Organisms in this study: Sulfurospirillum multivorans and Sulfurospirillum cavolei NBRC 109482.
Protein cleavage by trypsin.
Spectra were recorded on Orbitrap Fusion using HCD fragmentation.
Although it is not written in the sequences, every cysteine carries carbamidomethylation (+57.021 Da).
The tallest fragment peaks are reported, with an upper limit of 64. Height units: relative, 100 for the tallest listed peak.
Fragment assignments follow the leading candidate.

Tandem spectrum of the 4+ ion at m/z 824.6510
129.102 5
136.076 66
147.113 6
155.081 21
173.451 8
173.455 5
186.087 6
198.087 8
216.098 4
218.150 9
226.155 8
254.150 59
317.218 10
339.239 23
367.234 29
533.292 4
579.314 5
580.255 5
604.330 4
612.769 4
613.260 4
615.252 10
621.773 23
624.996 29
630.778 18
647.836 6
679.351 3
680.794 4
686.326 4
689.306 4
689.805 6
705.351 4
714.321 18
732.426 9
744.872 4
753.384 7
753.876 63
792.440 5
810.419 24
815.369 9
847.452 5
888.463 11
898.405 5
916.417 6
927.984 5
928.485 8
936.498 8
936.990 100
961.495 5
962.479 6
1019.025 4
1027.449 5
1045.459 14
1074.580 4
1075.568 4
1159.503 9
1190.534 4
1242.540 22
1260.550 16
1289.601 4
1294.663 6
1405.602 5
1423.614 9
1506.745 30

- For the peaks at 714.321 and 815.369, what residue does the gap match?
  Gap: 101.048 | Match: threonine (T) | Residue mass: 101.048

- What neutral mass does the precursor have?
  Computed: 3294.575 Da. Method: (m/z − 1.00728) × 4.

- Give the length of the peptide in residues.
  Residues: 30.

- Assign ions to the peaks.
  147.113,y1 +K
218.150,y2 +A
317.218,y3 +V
533.292,y5 +TD
604.330,y6 +A
732.426,y7 +K
847.452,y8 +D
961.495,y9 +N
1074.580,y10 +L
1294.663,y12 +GY
647.836,y12^2
705.351,y13^2 +N(+0.98)
1506.745,y14 +P
753.876,y14^2
810.419,y15^2 +L
888.463,y17^2 +GV
936.990,y18^2 +P
624.996,y18^3
679.351,y19^3 +Y
186.087,b2 +AN
615.252,b5 +YEH
714.321,b6 +V
815.369,b7 +T
916.417,b8 +T
1045.459,b9 +E
1159.503,b10 +N
580.255,b10^2
1260.550,b11 +T
630.778,b11^2
1423.614,b12 +Y
129.102,y1-18
744.872,y14-18^2
927.984,y18-18^2
928.485,y18-17^2
898.405,b8-18
1027.449,b9-18
1242.540,b11-18
621.773,b11-18^2
1405.602,b12-18
686.326,a6
155.081,internal PG
198.087,internal NT-18
216.098,internal NT
254.150,internal PGV
367.234,internal PGVL
579.314,internal PGVLPN(+0.98)
136.076,imm. Y

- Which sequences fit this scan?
  ANYEHVTTENTYPGVLPN(+0.98)GYLNDKATDVAK
Est. probability: 99%

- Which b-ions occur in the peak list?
  b2, b5, b6, b7, b8, b9, b10, b11 and b12.